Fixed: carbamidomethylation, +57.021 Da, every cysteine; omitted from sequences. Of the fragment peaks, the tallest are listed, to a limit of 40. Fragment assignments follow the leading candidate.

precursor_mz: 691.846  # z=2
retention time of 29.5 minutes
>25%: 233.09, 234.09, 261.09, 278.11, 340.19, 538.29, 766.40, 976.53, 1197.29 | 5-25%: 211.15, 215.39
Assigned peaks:
- y4, 538.29
- y6, 766.40
- y8, 976.53
- b2, 278.11
- b2-NH3, 261.09
- internal-PI, 211.15
- internal-EPI, 340.19
Top candidate: YNEPIEVEYVK 0.90
Modifications: none | Calculated mass: 1381.6765 Da | Cleavages seen: 4 of 10 | Observed mass: 1381.677 Da

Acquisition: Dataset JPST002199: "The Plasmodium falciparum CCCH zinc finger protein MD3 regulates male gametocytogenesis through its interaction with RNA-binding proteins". The sample: organism: Plasmodium falciparum. Enzyme: trypsin. Note that fragmentation was by HCD.